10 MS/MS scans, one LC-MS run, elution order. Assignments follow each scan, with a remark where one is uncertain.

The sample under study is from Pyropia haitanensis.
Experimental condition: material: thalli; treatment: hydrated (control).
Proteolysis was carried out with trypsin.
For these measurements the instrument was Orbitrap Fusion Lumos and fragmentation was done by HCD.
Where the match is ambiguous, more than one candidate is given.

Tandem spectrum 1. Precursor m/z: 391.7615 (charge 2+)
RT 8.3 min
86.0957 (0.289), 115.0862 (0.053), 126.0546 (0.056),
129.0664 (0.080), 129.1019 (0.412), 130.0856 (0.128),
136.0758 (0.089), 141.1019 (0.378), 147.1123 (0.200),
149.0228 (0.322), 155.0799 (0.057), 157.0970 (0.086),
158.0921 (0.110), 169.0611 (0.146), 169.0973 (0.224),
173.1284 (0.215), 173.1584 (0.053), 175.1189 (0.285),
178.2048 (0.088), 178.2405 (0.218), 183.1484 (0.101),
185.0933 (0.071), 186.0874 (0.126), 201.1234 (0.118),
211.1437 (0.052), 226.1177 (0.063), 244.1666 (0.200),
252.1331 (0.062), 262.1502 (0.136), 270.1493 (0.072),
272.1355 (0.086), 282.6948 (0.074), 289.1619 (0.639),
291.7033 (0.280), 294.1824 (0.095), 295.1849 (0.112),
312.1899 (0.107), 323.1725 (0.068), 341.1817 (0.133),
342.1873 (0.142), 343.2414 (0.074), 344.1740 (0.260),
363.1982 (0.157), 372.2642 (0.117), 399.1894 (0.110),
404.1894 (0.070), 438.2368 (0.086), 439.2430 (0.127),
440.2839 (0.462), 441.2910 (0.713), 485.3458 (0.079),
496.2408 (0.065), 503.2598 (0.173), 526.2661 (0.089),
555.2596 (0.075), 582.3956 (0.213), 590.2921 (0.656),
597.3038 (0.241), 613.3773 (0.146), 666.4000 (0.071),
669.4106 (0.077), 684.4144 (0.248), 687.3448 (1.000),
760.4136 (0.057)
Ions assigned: 147.11 [y1 +K], 244.17 [y2 +P], 372.26 [y3 +K], 485.35 [y4 +I], 582.40 [y5 +P], 291.70 [y5^2+], 201.12 [b2 +IS], 129.10 [y1-H2O], 130.09 [y1-NH3], 173.13 [a2], 86.10 [Imm-L/I]
Best match: ISPIKPK
P(correct): 0.70
Other contenders: none
Measured neutral mass: 781.508 Da

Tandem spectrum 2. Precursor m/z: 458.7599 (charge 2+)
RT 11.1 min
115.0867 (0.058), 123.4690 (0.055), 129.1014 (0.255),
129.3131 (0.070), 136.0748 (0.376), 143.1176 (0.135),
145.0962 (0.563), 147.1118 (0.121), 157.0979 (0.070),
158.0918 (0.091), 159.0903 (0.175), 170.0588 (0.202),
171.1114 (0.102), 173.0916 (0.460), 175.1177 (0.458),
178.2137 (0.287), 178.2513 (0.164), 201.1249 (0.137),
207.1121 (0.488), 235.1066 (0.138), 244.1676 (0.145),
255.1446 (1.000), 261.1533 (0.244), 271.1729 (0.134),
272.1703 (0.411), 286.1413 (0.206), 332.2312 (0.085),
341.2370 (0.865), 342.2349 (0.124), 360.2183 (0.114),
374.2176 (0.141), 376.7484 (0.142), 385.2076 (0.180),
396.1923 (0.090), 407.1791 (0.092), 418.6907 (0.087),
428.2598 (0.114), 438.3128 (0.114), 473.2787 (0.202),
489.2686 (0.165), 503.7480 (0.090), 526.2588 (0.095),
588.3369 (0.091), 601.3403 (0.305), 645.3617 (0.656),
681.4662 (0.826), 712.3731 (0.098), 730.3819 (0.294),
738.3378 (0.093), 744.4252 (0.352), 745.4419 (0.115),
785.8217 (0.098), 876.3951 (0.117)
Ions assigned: 147.11 [y1 +K], 261.15 [y2 +N], 360.22 [y3 +V], 489.27 [y4 +E], 588.34 [y5 +V], 645.36 [y6 +G], 744.43 [y7 +V], 173.09 [b2 +TA], 129.10 [y1-H2O], 145.10 [a2], 244.17 [a3], 286.14 [internal GVE], 385.21 [internal VGVE]
Best match: TAVGVEVNK
P(correct): 0.99
Other contenders: none
Molecular formula: C39H69N11O14 | Monoisotopic mass: 915.5025 Da | Intensity explained: 29% | Measured neutral mass: 915.505 Da

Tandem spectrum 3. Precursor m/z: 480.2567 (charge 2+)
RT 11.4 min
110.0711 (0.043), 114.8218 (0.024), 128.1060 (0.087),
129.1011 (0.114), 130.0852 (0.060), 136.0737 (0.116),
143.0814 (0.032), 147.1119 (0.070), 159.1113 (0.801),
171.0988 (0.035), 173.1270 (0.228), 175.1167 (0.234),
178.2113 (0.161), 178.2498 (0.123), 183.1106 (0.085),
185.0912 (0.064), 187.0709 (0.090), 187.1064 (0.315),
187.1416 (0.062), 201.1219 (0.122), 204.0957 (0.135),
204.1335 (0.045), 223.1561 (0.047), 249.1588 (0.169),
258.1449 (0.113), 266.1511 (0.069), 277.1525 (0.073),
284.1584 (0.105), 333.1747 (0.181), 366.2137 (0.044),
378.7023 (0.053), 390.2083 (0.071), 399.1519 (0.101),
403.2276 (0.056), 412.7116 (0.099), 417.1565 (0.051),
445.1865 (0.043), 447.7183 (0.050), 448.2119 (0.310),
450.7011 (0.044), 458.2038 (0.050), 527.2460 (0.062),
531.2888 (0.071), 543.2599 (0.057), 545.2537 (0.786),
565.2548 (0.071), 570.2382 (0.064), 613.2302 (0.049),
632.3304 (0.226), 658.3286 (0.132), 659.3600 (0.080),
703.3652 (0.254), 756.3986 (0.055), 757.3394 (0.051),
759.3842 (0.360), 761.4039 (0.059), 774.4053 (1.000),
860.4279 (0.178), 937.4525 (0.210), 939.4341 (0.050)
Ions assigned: 147.11 [y1 +K], 333.17 [y3 +GE], 545.25 [y5 +PD], 759.38 [y7 +TL], 860.43 [y8 +T], 201.12 [b2 +VT], 129.10 [y1-H2O], 130.09 [y1-NH3], 258.14 [y2-H2O], 527.25 [y5-H2O], 183.11 [b2-H2O], 284.16 [b3-H2O], 173.13 [a2]
Best match: VTTLPDGEK
P(correct): 0.99
Other contenders: none
Molecular formula: C41H70N10O16 | Monoisotopic mass: 958.4971 Da | Intensity explained: 29% | Measured neutral mass: 958.499 Da

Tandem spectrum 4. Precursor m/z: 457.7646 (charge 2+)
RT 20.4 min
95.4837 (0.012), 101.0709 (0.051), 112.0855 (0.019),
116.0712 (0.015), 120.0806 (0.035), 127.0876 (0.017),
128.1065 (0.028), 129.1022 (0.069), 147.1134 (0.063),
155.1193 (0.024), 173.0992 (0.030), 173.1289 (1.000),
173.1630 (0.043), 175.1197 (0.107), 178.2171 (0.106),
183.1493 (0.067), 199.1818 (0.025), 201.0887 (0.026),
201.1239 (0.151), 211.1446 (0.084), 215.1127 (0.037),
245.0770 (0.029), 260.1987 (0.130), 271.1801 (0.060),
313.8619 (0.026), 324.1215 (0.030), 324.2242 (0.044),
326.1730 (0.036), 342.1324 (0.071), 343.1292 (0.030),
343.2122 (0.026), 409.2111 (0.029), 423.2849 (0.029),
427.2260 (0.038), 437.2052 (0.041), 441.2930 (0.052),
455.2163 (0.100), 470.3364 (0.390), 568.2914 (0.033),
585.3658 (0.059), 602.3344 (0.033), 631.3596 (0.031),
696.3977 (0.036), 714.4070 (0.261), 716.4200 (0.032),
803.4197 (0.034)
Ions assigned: 147.11 [y1 +K], 260.20 [y2 +I], 470.34 [y4 +PI], 585.37 [y5 +D], 714.41 [y6 +E], 201.12 [b2 +TV], 129.10 [y1-H2O], 696.40 [y6-H2O], 173.13 [a2], 183.15 [internal PI-CO], 211.14 [internal PI], 245.08 [internal ED], 324.12 [internal EDP-H2O], 326.17 [internal DPI], 342.13 [internal EDP], 455.22 [internal EDPI]
Best match: TVEDPIIK
P(correct): 0.85
Other contenders: none
Molecular formula: C41H71N9O14 | Monoisotopic mass: 913.5120 Da | Intensity explained: 70% | Measured neutral mass: 913.515 Da

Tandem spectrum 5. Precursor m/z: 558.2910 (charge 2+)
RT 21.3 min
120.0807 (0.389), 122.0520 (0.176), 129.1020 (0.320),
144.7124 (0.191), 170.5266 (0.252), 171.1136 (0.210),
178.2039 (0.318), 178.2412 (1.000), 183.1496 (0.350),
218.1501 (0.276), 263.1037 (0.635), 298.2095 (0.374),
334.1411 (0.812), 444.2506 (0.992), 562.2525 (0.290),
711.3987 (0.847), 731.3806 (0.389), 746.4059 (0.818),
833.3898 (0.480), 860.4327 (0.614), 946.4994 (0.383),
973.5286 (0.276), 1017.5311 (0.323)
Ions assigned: 218.15 [y2 +AK], 444.25 [y4 +PE], 711.40 [y7 +PAV], 263.10 [b2 +FD], 334.14 [b3 +A], 129.10 [y1-H2O], 120.08 [Imm-F]
Best match: FDAAPAVPEAK
P(correct): 0.90
Other contenders: none
Molecular formula: C51H78N12O16 | Monoisotopic mass: 1114.5659 Da | Intensity explained: 40% | Measured neutral mass: 1114.567 Da

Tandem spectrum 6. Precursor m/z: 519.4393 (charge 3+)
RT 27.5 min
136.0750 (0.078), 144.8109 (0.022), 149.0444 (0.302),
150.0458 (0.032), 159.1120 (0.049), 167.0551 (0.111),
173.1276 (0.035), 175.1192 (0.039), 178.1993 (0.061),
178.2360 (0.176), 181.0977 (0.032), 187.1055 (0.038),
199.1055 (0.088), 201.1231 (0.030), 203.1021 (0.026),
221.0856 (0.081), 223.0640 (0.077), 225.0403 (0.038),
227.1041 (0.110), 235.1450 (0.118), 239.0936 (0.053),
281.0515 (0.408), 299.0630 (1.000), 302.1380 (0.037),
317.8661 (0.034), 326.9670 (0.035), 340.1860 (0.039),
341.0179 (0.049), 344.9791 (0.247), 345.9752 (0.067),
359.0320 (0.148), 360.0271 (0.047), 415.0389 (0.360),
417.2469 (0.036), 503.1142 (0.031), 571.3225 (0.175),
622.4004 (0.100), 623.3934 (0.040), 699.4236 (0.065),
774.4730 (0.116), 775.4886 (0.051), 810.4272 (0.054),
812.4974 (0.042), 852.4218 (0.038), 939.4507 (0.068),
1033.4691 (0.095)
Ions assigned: -
Best match: no confident match
Measured neutral mass: 1555.296 Da

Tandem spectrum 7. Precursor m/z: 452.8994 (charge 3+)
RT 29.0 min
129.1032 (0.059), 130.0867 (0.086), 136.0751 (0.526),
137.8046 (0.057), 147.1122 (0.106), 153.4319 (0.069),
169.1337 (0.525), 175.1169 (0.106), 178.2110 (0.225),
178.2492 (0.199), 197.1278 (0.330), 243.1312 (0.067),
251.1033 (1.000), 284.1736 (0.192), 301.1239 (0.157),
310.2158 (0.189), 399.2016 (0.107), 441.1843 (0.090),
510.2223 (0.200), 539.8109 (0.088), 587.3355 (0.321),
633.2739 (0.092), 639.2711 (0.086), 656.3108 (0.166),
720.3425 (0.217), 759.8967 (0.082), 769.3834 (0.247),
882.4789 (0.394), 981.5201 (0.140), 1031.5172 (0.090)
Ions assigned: 147.11 [y1 +K], 284.17 [y2 +H], 399.20 [y3 +D], 656.31 [y5 +QE], 769.38 [y6 +L], 882.48 [y7 +L], 981.52 [y8 +V], 539.81 [y9^2+ +P], 129.10 [y1-H2O], 130.09 [y1-NH3], 510.22 [y4-H2O], 639.27 [y5-NH3], 251.10 [a2], 169.13 [internal PV-CO], 197.13 [internal PV], 310.22 [internal PVL], 136.08 [Imm-Y]
Best match: DYPVLLQEDHK
P(correct): 0.98
Other contenders: none
Molecular formula: C61H93N15O20 | Monoisotopic mass: 1355.6721 Da | Intensity explained: 71% | Measured neutral mass: 1355.676 Da

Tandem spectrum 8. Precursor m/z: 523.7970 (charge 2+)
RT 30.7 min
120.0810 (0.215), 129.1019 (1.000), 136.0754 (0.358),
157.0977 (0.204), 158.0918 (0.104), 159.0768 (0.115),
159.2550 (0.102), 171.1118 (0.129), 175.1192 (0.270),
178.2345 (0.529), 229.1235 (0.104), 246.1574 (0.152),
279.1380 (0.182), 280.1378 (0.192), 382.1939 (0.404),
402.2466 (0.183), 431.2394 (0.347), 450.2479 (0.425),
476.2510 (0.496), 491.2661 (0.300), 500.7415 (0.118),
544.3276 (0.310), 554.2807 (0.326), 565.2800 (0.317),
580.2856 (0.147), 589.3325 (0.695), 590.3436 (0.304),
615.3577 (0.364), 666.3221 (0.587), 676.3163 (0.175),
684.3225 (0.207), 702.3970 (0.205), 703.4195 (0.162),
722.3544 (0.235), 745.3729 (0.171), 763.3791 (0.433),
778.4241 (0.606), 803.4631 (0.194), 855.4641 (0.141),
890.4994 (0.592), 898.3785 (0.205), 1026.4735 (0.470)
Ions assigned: 175.12 [y1 +R], 246.16 [y2 +A], 476.25 [y4 +TE], 589.33 [y5 +L], 803.46 [y7 +TL], 890.50 [y8 +S], 157.10 [b2 +GV], 158.09 [y1-NH3], 129.10 [a2]
Best match: GVSTLLTEAR
P(correct): 0.95
Other contenders: none
Molecular formula: C44H79N13O16 | Monoisotopic mass: 1045.5768 Da | Intensity explained: 29% | Measured neutral mass: 1045.579 Da

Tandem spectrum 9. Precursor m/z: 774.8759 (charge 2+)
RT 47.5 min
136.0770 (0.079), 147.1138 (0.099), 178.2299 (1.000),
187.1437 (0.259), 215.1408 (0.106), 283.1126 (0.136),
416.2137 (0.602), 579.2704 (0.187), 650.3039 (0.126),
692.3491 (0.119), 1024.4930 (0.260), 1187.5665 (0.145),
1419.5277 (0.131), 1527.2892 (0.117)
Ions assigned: 147.11 [y1 +K], 416.21 [y4 +PGD], 579.27 [y5 +Y], 650.30 [y6 +A], 1024.49 [y10], 1187.57 [y11 +Y], 215.14 [b2 +TL], 187.14 [a2], 136.08 [Imm-Y]
Best match: TLM[Oxidation]YGGLFAYPGDK
P(correct): 0.99
Other contenders: none
Molecular formula: C72H105N15O21S | Monoisotopic mass: 1547.7330 Da | Intensity explained: 55% | Measured neutral mass: 1547.737 Da

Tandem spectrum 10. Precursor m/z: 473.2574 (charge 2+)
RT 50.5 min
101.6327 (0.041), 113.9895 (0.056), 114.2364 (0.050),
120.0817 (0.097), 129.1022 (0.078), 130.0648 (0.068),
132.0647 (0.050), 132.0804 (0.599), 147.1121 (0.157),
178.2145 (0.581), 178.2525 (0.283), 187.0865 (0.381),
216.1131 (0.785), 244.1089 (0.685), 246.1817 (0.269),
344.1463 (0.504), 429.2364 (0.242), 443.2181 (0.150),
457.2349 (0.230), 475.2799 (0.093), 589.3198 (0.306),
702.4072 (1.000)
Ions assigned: 147.11 [y1 +K], 246.18 [y2 +V], 589.32 [y5 +DDI], 702.41 [y6 +L], 244.11 [b2 +GW], 129.10 [y1-H2O], 216.11 [a2], 344.15 [internal LDD], 443.22 [internal DDIV]
Best match: GWLDDIVK
P(correct): 0.80
Other contenders: none
Measured neutral mass: 944.500 Da